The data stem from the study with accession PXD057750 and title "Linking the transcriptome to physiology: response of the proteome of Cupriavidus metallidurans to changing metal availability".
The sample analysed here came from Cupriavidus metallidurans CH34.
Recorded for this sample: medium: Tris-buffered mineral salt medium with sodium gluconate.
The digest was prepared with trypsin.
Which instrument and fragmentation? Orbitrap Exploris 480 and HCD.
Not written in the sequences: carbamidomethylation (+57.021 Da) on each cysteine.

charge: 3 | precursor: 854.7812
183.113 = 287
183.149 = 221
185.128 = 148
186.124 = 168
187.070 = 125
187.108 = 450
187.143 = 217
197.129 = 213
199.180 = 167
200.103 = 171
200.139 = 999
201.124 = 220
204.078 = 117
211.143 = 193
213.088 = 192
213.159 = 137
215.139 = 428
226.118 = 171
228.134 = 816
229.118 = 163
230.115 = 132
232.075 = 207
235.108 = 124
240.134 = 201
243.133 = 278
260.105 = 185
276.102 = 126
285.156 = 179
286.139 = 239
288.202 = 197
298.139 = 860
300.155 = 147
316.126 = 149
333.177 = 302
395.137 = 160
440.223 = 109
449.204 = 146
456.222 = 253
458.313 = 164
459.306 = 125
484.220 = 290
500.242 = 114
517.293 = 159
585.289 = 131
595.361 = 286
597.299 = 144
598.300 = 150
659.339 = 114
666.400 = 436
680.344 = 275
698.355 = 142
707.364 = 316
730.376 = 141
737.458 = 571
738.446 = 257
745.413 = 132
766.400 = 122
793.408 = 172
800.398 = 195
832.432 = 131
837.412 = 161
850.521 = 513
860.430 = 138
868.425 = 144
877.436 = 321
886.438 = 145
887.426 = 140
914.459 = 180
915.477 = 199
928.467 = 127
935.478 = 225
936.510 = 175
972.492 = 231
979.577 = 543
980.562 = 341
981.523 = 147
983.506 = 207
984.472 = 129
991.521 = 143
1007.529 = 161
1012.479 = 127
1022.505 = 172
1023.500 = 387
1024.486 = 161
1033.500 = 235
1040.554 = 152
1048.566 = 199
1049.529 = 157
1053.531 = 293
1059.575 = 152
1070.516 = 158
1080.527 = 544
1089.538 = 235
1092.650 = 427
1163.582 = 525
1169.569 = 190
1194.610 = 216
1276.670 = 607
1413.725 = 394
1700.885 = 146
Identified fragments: 333.18 -> y3 | 517.29 -> y5 | 745.41 -> y7 | 860.43 -> y8 | 1023.50 -> y9 | 1080.53 -> y10 | 597.30 -> y11²⁺ | 187.11 -> b2
Candidates:
- SVIDGLDADVVTLALGYDIDAIADK 90%
Modified residues: none
Molecular formula: C113H184N26O41
Calculated monoisotopic mass: 2561.3112 Da
Intensity explained: 9%
Bond coverage: 8 of 24
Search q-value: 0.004
Protein's organism: Cupriavidus metallidurans
Neutral mass: 2561.322 Da